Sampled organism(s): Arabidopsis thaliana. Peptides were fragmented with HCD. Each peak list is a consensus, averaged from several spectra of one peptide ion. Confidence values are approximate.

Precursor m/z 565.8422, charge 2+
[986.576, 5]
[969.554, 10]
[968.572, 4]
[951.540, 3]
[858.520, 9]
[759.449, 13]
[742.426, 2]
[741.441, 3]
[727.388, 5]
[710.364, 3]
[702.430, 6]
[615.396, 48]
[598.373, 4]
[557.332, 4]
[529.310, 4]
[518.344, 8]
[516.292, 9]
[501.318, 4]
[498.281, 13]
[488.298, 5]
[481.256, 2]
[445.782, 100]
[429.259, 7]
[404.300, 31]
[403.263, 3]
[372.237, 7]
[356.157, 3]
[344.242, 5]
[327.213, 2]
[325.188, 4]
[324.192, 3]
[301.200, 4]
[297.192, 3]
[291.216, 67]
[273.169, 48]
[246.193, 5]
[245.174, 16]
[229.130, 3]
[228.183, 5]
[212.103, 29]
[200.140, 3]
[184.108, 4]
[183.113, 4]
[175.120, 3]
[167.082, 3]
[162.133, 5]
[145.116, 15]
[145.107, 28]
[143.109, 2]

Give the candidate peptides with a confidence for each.
[+144.1021]-QVGSPNIK[+144.1021]
Confidence: 99%
Could also be: none found

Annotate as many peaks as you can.
- 145.107: tag ion
- 184.108: int(PN-CO)
- 212.103: int(PN)
- 245.174: a1+
- 273.169: b1+
- 291.216: y1+
- 325.188: int(PNI)
- 344.242: a2+
- 356.157: int(GSPN)
- 372.237: b2+
- 404.300: y2+
- 429.259: b3+
- 488.298: a4+
- 498.281: b4-H2O+
- 501.318: y3-NH3+
- 516.292: b4+
- 518.344: y3+
- 557.332: precursor-NH3++
- 598.373: y4-NH3+
- 615.396: y4+
- 702.430: y5+
- 710.364: b6-NH3+
- 727.388: b6+
- 741.441: y6-H2O+
- 742.426: y6-NH3+
- 759.449: y6+
- 858.520: y7+

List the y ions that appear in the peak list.
y1, y2, y3, y4, y5, y6 and y7.

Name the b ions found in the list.
b1, b2, b3, b4 and b6.